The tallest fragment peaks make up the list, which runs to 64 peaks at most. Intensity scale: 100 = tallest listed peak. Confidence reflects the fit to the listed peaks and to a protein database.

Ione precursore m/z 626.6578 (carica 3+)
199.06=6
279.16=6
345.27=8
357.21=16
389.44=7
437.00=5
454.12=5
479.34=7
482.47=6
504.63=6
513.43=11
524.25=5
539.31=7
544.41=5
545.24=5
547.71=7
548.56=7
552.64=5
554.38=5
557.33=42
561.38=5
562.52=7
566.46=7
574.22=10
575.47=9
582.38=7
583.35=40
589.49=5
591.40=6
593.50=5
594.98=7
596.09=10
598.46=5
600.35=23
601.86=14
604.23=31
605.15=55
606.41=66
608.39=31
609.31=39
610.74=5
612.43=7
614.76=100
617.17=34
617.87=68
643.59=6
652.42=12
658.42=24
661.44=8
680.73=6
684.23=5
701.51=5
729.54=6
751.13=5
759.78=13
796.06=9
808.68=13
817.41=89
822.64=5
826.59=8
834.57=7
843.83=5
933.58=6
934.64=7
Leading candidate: LLDGTYK(+43.01)VDTATPANQK, fairly confident, 85% / other, doubtful, 15%
Precursor error: -0.8 ppm | Explained intensity: 26% | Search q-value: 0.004 | From protein: Flagellin (hag, P02968) | Location: 137-153 | Neutral mass: 1876.952 Da | Residues whose order the peaks leave open: D3-Y6, D9-T10, P13-K17
Ion assignments: y5-H2O (539.31), y5 (557.33), b10++ (575.47), b11-H2O++ (601.86), y11++ (608.39), b12-H2O++ (652.42), y6 (658.42), b12++ (661.44), y7 (729.54), b7-NH3 or y15-H2O++ (817.41), y15++ (826.59), b7 (834.57), b8 (933.58)

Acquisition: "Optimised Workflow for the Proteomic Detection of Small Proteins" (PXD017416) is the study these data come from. This one is from Bacillus subtilis subsp. subtilis str. 168. Conditions of this sample: strain: 168 trp+; material: cells; extract: Lys-C digest; method: LTQ Orbitrap Elite, CID. Peptide fragmentation: CID. MS2 resolution: low (0.5 m/z tolerance).